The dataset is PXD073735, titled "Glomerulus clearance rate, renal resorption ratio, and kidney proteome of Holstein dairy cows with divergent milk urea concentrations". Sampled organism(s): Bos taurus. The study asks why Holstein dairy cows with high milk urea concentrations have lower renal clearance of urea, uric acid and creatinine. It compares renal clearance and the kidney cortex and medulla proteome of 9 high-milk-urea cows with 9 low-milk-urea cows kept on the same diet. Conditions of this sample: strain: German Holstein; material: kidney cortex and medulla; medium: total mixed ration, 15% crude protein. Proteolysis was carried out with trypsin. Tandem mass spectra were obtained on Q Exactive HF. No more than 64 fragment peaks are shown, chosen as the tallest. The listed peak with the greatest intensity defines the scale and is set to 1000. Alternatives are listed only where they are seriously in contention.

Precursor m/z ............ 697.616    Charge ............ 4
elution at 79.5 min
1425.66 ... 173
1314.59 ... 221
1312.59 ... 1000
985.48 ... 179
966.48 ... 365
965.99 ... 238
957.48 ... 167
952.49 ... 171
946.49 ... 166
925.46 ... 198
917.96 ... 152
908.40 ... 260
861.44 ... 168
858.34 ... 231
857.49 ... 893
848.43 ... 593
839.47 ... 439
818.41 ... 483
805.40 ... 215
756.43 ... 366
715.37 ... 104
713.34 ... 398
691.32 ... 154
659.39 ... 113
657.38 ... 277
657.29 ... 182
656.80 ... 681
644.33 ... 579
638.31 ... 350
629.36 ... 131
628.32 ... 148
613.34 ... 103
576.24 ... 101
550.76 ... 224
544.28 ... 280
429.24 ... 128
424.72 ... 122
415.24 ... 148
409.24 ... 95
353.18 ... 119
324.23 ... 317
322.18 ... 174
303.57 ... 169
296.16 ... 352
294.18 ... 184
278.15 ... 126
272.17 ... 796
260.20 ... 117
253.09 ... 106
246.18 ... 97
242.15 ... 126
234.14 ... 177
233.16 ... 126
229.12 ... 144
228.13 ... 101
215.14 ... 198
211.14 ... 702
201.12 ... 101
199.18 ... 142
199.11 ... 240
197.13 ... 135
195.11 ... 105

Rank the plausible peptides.
KAGWTIVTPPTPIIPDDHPLWMSSK (0.99)

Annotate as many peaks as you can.
195.11 internal PP, 197.13 internal TI-H2O, 199.11 internal TP, 201.12 internal VT, 211.14 internal PI, 215.14 internal TI, 234.14 y2, 253.09 internal DH, 278.15 internal TPP-H2O, 296.16 internal TPP, 324.23 internal PII, 409.24 internal PTPI, 424.72 y7^2, 429.24 b8^2, 544.28 b5, 550.76 y9^2, 638.31 y5, 644.33 y17^3, 656.80 y11^2, 657.38 b6, 713.34 y12^2, 756.43 b7, 818.41 y14^2, 839.47 b8-H2O, 848.43 y7, 857.49 b8, 957.48 y17-NH3^2, 965.99 y17^2, 985.48 y8, 1312.59 y11, 1425.66 y12

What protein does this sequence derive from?
Glycine amidinotransferase, mitochondrial (GATM, Q2HJ74), residues 332 to 356; the same sequence is also encoded elsewhere (other genes: 1).

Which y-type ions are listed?
y2, y5, y7, y8, y9, y11, y12, y14 and y17.